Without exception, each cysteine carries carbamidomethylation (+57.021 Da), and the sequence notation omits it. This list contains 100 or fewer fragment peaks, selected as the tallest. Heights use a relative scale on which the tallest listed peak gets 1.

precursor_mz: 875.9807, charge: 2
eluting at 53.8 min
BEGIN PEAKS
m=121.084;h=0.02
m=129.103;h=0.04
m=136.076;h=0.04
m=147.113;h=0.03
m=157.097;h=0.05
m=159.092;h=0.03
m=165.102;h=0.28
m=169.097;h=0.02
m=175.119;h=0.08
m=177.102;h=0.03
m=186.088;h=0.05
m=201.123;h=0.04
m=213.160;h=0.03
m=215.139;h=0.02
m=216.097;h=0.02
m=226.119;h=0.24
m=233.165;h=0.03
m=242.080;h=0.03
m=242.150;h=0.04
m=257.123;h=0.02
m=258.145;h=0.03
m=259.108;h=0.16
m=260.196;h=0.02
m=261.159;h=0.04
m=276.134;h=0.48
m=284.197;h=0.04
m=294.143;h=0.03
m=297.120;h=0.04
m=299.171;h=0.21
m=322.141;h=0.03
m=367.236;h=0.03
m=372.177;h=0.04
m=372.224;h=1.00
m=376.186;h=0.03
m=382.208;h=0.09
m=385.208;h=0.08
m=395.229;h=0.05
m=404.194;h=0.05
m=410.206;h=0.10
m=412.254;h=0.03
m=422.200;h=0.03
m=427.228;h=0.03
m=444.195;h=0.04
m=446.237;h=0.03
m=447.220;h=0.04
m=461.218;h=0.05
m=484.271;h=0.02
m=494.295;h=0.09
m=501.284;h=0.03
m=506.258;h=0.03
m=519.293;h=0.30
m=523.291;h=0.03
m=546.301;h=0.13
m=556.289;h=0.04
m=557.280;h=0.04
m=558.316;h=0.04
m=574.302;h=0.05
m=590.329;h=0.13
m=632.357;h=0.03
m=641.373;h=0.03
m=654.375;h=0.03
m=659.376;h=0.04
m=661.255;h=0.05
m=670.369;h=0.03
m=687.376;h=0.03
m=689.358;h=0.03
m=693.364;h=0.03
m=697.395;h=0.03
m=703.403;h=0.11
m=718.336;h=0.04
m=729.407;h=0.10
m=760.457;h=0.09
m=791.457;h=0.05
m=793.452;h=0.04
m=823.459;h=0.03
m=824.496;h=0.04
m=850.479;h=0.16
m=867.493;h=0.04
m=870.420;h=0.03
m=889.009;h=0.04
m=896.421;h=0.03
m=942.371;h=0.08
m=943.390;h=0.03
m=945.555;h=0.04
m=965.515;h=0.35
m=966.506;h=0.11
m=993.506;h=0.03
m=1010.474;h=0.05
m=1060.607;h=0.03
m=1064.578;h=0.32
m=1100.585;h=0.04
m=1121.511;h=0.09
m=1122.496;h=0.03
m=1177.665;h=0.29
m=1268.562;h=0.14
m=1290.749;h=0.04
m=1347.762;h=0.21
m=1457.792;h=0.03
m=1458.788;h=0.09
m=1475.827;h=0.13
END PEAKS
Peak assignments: 129.103 -> y1-H2O+ | 147.113 -> y1+ | 186.088 -> int(QG) | 213.160 -> int(LV) | 226.119 -> int(PQ) | 233.165 -> int(FL-CO) | 257.123 -> int(QQ) | 258.145 -> y2-NH3+ | 259.108 -> b2-NH3+ | 261.159 -> int(FL) | 276.134 -> b2+ | 284.197 -> int(GLL) | 299.171 -> int(QGL) | 372.224 -> y3+ | 376.186 -> int(DFL) | 404.194 -> b3+ | 412.254 -> int(QGLL) | 427.228 -> int(QQGL) | 444.195 -> b4-NH3+ | 461.218 -> b4+ | 501.284 -> y4-H2O+ | 519.293 -> y4+ | 546.301 -> a5+ | 556.289 -> b5-H2O+ | 557.280 -> b5-NH3+ | 574.302 -> b5+ | 590.329 -> y5+ | 687.376 -> b6+ | 703.403 -> y6+ | 729.407 -> y13-H2O++ | 793.452 -> y14-H2O++ | 850.479 -> y7+ | 965.515 -> y8+ | 1064.578 -> y9+ | 1177.665 -> y10+ | 1290.749 -> y11+ | 1347.762 -> y12+ | 1458.788 -> b13-H2O+ | 1475.827 -> y13+
Match: FQQGLLVDFLAFPQK (firm, 99%)
Mods: none
Elemental formula: C85H127N19O21
Bonds covered: 12 of 14
Protein: Spindle assembly abnormal protein 6 homolog (SASS6, Q6UVJ0)
Protein's organism: Homo sapiens
Order taken from the database: F1-Q2, P13-Q14

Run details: Organism of origin: Homo sapiens. Sample conditions: run type: fraction series; strain: Hep3B; material: cells; health: hepatocellular carcinoma; method: Q Exactive, data-dependent LC-MS/MS; fraction: fraction 19. The fragments were produced by HCD.